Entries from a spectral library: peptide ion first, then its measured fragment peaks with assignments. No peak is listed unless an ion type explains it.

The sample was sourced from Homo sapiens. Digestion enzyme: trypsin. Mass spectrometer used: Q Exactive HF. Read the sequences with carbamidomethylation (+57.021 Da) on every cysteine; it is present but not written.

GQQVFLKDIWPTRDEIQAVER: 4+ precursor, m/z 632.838
- 101.071 -> I=84 "immonium Q"
- 120.081 -> I=139 "immonium F"
- 159.092 -> I=366 "immonium W"
- 169.061 -> I=176 "b(2)-NH3"
- 175.119 -> I=140 "y(1)"
- 186.087 -> I=211 "b(2)"
- 200.140 -> I=79 "internal-QV-CO"
- 219.149 -> I=47 "internal-VF-CO"
- 228.134 -> I=34 "internal-QV"
- 242.187 -> I=18 "internal-LK"
- 247.143 -> I=48 "internal-VF"
- 287.134 -> I=16 "y(2)-NH3"
- 297.119 -> I=48 "b(3)-NH3"
- 304.162 -> I=28 "y(2)"
- 314.145 -> I=92 "b(3)"
- 375.201 -> I=18 "internal-QVF"
- 403.231 -> I=40 "y(3)"
- 413.213 -> I=16 "b(4)"
- 438.566 -> I=15 "y(11) 3+"
- 474.268 -> I=98 "y(4)"
- 585.302 -> I=14 "y(5)-NH3"
- 602.326 -> I=57 "y(5)"
- 608.818 -> I=44 "y(10) 2+"
- 619.324 -> I=52 "y(15) 3+"
- 648.336 -> I=32 "b(11)-NH3 2+"
- 648.830 -> I=104 "y(11)-NH3 2+"
- 657.344 -> I=1000 "y(11) 2+"
- 706.042 -> I=52 "y(17) 3+"
- 715.405 -> I=32 "y(6)"
- 739.068 -> I=15 "y(18) 3+"
- 750.385 -> I=250 "y(12) 2+"
- 806.927 -> I=204 "y(13) 2+"
- 844.454 -> I=32 "y(7)"
- 864.438 -> I=309 "y(14) 2+"
- 916.486 -> I=67 "b(8)"
- 928.486 -> I=193 "y(15) 2+"
- 959.470 -> I=16 "y(8)"
- 985.033 -> I=129 "y(16) 2+"
- 1029.565 -> I=45 "b(9)"
- 1058.559 -> I=98 "y(17) 2+"
- 1296.646 -> I=16 "y(11)-NH3"
Probability: 0.99

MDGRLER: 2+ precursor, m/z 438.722
- 104.053 -> I=181 "immonium M"
- 112.087 -> I=52 "immonium R-NH3"
- 158.092 -> I=58 "y(1)-NH3"
- 175.119 -> I=359 "y(1)"
- 219.079 -> I=14 "a(2)"
- 247.074 -> I=16 "b(2)"
- 278.662 -> I=21 "y(4)-NH3 2+"
- 287.132 -> I=14 "y(2)-NH3"
- 287.176 -> I=15 "y(4) 2+"
- 304.159 -> I=27 "y(2)"
- 315.688 -> I=1000 "y(5) 2+"
- 373.198 -> I=28 "y(6) 2+"
- 417.245 -> I=80 "y(3)"
- 430.208 -> I=30 "precursor-NH3 2+"
- 456.252 -> I=54 "internal-GRLE"
- 613.342 -> I=108 "y(5)-NH3"
- 630.357 -> I=23 "y(5)"
- 702.326 -> I=31 "b(6)"
- 728.371 -> I=156 "y(6)-NH3"
Probability: 0.99

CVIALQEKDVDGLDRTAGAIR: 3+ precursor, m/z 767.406
- 101.071 -> I=56 "immonium Q"
- 133.043 -> I=74 "a(1)"
- 157.133 -> I=46 "internal-IA-CO"
- 175.119 -> I=248 "y(1)"
- 185.128 -> I=59 "internal-IA"
- 232.112 -> I=1000 "a(2)"
- 260.106 -> I=672 "b(2)"
- 372.727 -> I=61 "y(7) 2+"
- 373.190 -> I=217 "b(3)"
- 444.226 -> I=158 "b(4)"
- 515.296 -> I=435 "y(10) 2+"
- 622.341 -> I=252 "y(12) 2+"
- 643.345 -> I=46 "y(18) 3+"
- 643.678 -> I=78 "y(18) 3+ iso1"
- 679.854 -> I=47 "y(13) 2+"
- 681.037 -> I=223 "y(19) 3+"
- 743.906 -> I=228 "y(14) 2+"
- 808.420 -> I=218 "y(15) 2+"
- 863.442 -> I=65 "y(16)-H2O 2+"
- 872.444 -> I=225 "y(16) 2+"
- 929.004 -> I=391 "y(17) 2+"
- 955.999 -> I=64 "y(18)-NH3 2+"
- 964.514 -> I=687 "y(18) 2+"
- 1012.545 -> I=53 "y(10)-NH3"
- 1021.054 -> I=488 "y(19) 2+"
Probability: 0.99